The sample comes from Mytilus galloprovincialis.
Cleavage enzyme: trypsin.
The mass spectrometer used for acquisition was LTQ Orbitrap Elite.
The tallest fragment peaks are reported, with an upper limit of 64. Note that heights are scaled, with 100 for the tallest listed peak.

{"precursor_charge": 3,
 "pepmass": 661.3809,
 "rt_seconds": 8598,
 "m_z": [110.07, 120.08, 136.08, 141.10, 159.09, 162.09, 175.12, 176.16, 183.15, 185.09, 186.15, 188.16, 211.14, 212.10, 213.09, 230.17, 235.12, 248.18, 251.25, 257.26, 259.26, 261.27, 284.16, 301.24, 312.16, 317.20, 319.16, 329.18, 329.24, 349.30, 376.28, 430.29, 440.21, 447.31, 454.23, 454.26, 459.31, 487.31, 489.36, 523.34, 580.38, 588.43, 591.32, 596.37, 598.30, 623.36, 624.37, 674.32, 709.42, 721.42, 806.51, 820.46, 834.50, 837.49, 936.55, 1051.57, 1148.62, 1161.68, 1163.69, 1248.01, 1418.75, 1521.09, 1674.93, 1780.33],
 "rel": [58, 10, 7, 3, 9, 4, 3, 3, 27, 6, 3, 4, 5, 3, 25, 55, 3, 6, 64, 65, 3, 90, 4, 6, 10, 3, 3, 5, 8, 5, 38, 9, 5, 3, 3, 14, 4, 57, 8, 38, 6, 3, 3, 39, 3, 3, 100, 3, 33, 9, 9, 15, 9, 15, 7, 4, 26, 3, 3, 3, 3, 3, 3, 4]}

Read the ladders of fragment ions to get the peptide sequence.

The precursor at m/z 661.3809, charge 3+, has a neutral mass of 1981.121 Da.

y-ion series, C-terminus onward, starting at 19.018 (water plus a proton):
y1 376.28: +357.26 = K(+229.16)
y2 523.34: +147.06 = F
y3 709.42: +186.08 = W
y4 837.49: +128.07 = Q
y5 936.55: +99.06 = V
y6 1051.57: +115.02 = D
y7 1148.62: +97.05 = P
Gap from the last y ion to MH+: 833.51 = an unread stretch

b ions: N-terminus first, starting mass one proton (1.007):
b1 329.24: +328.23 = V with the terminal +229.16
b2 430.29: +101.05 = T
b3 487.31: +57.02 = G
b4 624.37: +137.06 = H
b5 721.42: +97.05 = P
b6 834.50: +113.08 = L/I

The peptide (tmt)-VTGHPIPDVQWFK(tmt) is the match, with a theoretical mass of 1981.119 Da. Caveat: nothing in these steps tells L from I.

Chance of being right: 99%
What each peak is: imm H = 110.07, imm F = 120.08, imm W = 159.09, internal PI-CO = 183.15, internal PD-CO = 185.09, internal PI = 211.14, internal PD = 213.09, tag ion = 230.17, internal HP = 235.12, a1 = 301.24, internal PDV = 312.16, b1 = 329.24, y1 = 376.28, b2 = 430.29, internal PDVQ = 440.21, a3 = 459.31, b3 = 487.31, y2 = 523.34, a4 = 596.37, b4 = 624.37, y3 = 709.42, b5 = 721.42, a6 = 806.51, y4-NH3 = 820.46, b6 = 834.50, y4 = 837.49, y5 = 936.55, y6 = 1051.57, y7 = 1148.62